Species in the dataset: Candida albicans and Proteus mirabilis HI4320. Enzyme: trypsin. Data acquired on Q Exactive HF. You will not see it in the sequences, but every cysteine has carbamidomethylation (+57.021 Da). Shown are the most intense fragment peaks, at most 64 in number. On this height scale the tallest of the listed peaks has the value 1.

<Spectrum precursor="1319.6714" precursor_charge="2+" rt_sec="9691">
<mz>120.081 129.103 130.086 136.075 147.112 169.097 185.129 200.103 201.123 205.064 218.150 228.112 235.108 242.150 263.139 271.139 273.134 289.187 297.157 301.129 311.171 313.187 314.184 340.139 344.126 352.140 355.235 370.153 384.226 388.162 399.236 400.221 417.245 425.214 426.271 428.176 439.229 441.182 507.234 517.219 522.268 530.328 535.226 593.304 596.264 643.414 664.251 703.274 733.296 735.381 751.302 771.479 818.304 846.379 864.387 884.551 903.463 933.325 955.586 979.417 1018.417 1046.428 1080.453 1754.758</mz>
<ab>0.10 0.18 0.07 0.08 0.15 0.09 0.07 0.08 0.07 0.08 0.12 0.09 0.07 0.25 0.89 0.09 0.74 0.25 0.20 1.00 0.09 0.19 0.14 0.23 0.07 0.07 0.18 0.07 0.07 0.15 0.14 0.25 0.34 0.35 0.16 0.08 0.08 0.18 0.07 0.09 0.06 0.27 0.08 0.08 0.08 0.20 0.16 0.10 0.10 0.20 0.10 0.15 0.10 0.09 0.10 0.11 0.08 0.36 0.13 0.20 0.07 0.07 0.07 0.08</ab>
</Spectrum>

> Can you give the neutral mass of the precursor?
A neutral mass of 2637.328 Da follows from (m/z − 1.00728) × 2.

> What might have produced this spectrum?
1) HYSFESLDTSNTTSLALQLIQAAK (99%)

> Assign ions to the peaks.
y1 (147.112), y2 (218.150), y3 (289.187), y4 (417.245), y5 (530.328), y6 (643.414), y7 (771.479), y8 (884.551), y9 (955.586), b2 (301.129), b3 (388.162), b4 (535.226), b6 (751.302), b7 (864.387), b8 (979.417), b9 (1080.453), b16 (1754.758), y1-18 (129.103), y1-17 (130.086), y2-17 (201.123), y4-18 (399.236), y4-17 (400.221), b3-18 (370.153), b4-18 (517.219), b6-18 (733.296), b7-18 (846.379), a2 (273.134), a4 (507.234), LA internal (185.129), QA internal (200.103), SF internal (235.108), LQ internal (242.150), QAA internal (271.139), ALQ internal (313.187), LQL internal (355.235), IQAA internal (384.226), LALQ internal (426.271), Imm-F (120.081), Imm-Y (136.075)

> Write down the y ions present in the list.
y1, y2, y3, y4, y5, y6, y7, y8 and y9.

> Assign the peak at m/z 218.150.
For m/z 218.150, the assignment is y2: the last 2 residues (AK), charge 1+.

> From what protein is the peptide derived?
Phage protein (PMI3470, B4F2N7, Proteus mirabilis), residues 58 to 81.